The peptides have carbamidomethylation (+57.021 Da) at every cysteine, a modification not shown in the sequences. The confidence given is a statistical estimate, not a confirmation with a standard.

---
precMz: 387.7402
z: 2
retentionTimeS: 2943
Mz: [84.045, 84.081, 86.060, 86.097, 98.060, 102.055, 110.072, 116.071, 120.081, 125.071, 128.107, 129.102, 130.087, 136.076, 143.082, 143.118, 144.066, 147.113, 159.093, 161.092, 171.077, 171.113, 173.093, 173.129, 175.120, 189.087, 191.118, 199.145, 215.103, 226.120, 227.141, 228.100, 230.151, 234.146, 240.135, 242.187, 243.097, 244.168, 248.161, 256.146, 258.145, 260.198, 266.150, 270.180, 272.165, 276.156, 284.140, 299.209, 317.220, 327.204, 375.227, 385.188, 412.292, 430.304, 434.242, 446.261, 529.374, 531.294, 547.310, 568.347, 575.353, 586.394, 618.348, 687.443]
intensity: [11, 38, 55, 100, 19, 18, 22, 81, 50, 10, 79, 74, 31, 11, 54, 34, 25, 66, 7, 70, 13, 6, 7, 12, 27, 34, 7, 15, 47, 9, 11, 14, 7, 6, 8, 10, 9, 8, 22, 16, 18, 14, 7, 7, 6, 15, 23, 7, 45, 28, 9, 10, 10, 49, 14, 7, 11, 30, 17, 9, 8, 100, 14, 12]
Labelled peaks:
586.39	y6
86.10	Imm-L/I
129.10	y1-H2O
161.09	a2
147.11	y1
430.30	y4
317.22	y3
84.08	Imm-K-NH3
189.09	b2
130.09	y1-NH3
327.20	internal-GVIG
258.15	internal-TGV
260.20	y2
228.10	b3-H2O
171.08	b2-H2O
687.44	y7
529.37	y5
412.29	y4-H2O
242.19	y2-H2O
240.14	internal-TGV-H2O
299.21	y3-H2O
270.18	internal-GVI
Rank 1: STGVIGLK (prob. 99%)
Mods: none
Elemental formula: C34H63N9O11
Mass error: +1.5 ppm
Intensity explained: 47%
Bond coverage: 7 of 7
From protein: Coatomer subunit delta (COPD, D2Y4R5)
Position in protein: 335-342

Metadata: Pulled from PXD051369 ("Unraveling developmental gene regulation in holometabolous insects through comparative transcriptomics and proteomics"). Sample origin: Bombyx mori. The sample: material: whole animal; time: pupa, day 3 post-pupation; stage: pupa. Peptides were produced with trypsin as the protease. Recorded with HCD fragmentation (instrument: Orbitrap Exploris 480).